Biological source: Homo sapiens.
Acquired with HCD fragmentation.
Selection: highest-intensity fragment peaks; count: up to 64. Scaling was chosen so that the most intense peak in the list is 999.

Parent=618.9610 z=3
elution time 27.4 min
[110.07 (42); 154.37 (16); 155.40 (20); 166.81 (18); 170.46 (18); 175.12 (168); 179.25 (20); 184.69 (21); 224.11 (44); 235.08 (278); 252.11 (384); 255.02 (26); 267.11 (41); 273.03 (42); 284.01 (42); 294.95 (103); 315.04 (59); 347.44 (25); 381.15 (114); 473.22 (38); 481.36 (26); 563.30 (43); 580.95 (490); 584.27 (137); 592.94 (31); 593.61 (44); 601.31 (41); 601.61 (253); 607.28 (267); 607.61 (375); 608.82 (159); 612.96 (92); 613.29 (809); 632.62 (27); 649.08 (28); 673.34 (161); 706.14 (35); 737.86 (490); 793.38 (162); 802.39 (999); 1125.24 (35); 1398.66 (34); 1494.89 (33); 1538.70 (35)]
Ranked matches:
  HNEEEEPLRNRFER [90%]
Mods: none; Formula: C77H119N27O27; Calculated mass: 1853.8769 Da; Intensity explained: 62%; Observed mass: 1853.861 Da; Order taken from the database: H1-N2, E6-E13
Assigned peaks: y12^2+ (802.39) | prec-17^3+ (613.29) | y11^2+ (737.86) | b2 (252.11) | b2-17 (235.08) | y1 (175.12) | y12-18^2+ (793.38) | y10^2+ (673.34) | y9^2+ (608.82) | b3 (381.15) | prec-18^3+ (612.96) | a2 (224.11) | immonium H (110.07)